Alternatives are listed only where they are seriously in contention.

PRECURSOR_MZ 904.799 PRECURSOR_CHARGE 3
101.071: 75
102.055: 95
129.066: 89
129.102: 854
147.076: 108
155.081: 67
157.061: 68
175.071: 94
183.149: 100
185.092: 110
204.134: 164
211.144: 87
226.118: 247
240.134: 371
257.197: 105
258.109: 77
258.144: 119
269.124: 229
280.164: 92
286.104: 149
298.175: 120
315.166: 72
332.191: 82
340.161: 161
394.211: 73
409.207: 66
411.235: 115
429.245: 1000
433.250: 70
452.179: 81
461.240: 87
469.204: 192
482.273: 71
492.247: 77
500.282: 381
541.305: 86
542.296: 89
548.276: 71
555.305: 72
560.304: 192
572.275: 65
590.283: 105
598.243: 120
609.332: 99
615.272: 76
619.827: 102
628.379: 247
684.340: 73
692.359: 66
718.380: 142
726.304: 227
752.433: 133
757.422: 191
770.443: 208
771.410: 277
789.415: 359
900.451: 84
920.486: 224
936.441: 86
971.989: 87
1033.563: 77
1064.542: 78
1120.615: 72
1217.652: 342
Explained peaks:
m/z 429.245: y4+
m/z 129.102: y1-H2O+
m/z 500.282: y5+
m/z 240.134: internal EK-H2O
m/z 1217.652: y11+
m/z 628.379: y6+
m/z 226.118: internal QP
m/z 269.124: internal PGN
m/z 920.486: y8+
m/z 770.443: b7+
m/z 469.204: internal PGNAE
m/z 560.304: b5+
m/z 757.422: y7+
m/z 204.134: y2+
m/z 340.161: internal PGNA
m/z 286.104: b3-H2O+
m/z 718.380: internal PSLYEK
m/z 752.433: b7-H2O+
m/z 298.175: internal PSL
m/z 598.243: internal PGNAEE
m/z 258.144: internal EK
m/z 411.235: y4-H2O+
m/z 185.092: internal PS
m/z 147.076: a2+
m/z 257.197: internal KK
m/z 590.283: internal PSLYE
m/z 619.827: b12++
m/z 183.149: internal PL-CO
m/z 609.332: y11++
m/z 102.055: immonium E
m/z 175.071: b2+
m/z 280.164: internal PSL-H2O
m/z 542.296: b5-H2O+
m/z 461.240: internal PSLY
m/z 971.989: y18++
m/z 211.144: internal PL
m/z 332.191: y3+
m/z 1033.563: y9+
m/z 492.247: internal YEKA
m/z 258.109: internal EQ
m/z 101.071: immonium Q
m/z 684.340: b13++
m/z 315.166: y3-NH3+
m/z 555.305: b11++
m/z 1120.615: y10+
m/z 157.061: b2-H2O+
m/z 155.081: internal PG
Proposed peptide: SSEKKPLPGNAEEQPSLYEKAPQGK - very high
Modified residues: none | Backbone bonds with an ion: 16 of 24 | Observed mass: 2711.375 Da | Residues the ladder does not order: E3-K5, P6-L7, P8-A11, G24-K25

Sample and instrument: These are HCD spectra. Origin: chemical peptide synthesis.